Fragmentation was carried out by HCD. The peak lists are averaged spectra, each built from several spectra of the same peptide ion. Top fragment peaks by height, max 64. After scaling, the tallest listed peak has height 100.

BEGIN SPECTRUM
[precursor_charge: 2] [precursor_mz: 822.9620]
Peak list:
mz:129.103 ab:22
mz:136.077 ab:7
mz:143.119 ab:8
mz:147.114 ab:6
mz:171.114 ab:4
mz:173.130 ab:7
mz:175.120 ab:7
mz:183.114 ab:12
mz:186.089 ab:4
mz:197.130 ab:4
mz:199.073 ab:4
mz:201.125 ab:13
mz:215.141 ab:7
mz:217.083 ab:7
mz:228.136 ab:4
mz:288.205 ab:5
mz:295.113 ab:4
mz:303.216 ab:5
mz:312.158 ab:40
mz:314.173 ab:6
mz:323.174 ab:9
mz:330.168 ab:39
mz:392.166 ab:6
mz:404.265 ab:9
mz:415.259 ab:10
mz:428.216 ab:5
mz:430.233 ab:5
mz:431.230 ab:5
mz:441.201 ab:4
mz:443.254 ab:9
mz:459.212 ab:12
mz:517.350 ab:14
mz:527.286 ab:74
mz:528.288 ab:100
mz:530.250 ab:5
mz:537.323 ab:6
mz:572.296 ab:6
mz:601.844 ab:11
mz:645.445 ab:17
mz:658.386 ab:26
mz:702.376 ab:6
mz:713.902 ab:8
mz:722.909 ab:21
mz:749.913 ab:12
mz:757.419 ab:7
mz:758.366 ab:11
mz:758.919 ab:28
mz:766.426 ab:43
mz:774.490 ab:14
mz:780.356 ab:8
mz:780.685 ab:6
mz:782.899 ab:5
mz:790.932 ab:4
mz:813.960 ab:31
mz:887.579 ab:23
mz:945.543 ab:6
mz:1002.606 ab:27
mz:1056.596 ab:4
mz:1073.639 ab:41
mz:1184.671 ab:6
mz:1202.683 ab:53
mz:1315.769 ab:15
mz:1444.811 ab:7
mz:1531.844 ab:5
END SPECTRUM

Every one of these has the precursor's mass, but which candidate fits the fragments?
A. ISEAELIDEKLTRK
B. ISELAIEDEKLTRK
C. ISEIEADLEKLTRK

It is C, ISEIEADLEKLTRK. Match counts for b and y ions: 17 for A, 18 for B and 24 for C.

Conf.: near certain, 99%
Ion assignments:
147.114,y1+
303.216,y2+
404.265,y3+
517.350,y4+
645.445,y5+
774.490,y6+
887.579,y7+
1002.606,y8+
1073.639,y9+
537.323,y9++
1202.683,y10+
601.844,y10++
1315.769,y11+
658.386,y11++
1444.811,y12+
722.909,y12++
1531.844,y13+
766.426,y13++
201.125,b2+
330.168,b3+
443.254,b4+
572.296,b5+
758.366,b7+
749.913,b13++
129.103,y1-H2O+
1184.671,y10-H2O+
713.902,y12-H2O++
757.419,y13-H2O++
183.114,b2-H2O+
312.158,b3-H2O+
173.130,a2+
415.259,a4+
813.960,prec-H2O++
197.130,int. LT-H2O
199.073,int. SE-H2O
215.141,int. LT
217.083,int. SE
314.173,int. IEA
459.212,int. SEIE